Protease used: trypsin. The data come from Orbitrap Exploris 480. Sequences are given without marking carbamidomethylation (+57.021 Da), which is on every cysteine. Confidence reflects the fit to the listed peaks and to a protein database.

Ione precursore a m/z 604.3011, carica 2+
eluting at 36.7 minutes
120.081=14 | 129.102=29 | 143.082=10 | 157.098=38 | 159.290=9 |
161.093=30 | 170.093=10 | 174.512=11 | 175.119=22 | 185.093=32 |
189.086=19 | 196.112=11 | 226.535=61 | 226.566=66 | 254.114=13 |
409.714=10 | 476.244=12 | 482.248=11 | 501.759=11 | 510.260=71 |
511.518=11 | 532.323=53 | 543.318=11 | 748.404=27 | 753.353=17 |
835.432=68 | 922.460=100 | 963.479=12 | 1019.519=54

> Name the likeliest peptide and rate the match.
TSPSSSEPFLR
Confidence: 0.99

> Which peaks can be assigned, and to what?
120.081  immonium F
157.098  internal SP-CO
161.093  a2
175.119  y1
185.093  internal SP
189.086  b2
510.260  y9²⁺
532.323  y4
748.404  y6
835.432  y7
922.460  y8
1019.519  y9

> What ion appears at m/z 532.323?
Identity of m/z 532.323: y4 - the last 4 residues (PFLR), charge 1+.

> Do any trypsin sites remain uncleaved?
No site was missed.

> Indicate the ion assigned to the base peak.
The ion observed at m/z 922.460 is y8. It represents the last 8 residues (SSSEPFLR), charge 1+.

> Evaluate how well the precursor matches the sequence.
Since the calculated m/z is 604.3013, the error works out to -0.3 ppm.